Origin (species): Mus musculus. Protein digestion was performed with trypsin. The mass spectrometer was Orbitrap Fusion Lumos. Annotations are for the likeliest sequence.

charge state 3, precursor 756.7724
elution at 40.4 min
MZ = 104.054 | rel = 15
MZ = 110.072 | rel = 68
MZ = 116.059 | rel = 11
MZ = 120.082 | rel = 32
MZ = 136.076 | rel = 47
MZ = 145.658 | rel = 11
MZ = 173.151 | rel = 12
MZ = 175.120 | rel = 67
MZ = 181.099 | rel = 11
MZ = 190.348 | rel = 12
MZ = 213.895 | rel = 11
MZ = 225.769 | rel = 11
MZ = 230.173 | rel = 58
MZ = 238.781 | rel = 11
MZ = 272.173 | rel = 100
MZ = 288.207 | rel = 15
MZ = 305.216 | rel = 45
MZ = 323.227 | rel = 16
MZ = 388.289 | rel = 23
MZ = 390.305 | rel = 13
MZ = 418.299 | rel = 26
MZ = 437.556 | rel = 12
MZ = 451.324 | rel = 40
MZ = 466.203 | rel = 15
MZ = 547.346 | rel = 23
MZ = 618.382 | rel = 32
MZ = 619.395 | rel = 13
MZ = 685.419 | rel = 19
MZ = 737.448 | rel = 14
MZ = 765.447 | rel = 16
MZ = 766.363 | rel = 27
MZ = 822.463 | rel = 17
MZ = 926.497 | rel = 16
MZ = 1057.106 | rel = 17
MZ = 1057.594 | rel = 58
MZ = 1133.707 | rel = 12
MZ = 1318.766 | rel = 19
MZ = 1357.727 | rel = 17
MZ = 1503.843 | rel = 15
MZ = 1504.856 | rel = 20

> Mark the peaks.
{"175.120": "y1 +R", "272.173": "y2 +P", "1318.766": "y9", "1503.843": "y11 +GQ", "418.299": "b1 +(tmtpro)-L", "547.346": "b2 +E", "618.382": "b3 +A", "765.447": "b4 +F", "822.463": "b5 +G", "390.305": "a1", "737.448": "a4", "120.082": "imm. F", "305.216": "tag ion", "1504.856": "y11 isotope"}

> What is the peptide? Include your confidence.
- (tmtpro)-LEAFGQGESVLK(tmtpro)EPR: 99%

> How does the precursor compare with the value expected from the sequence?
Computed m/z 756.7663, giving +8.1 ppm error.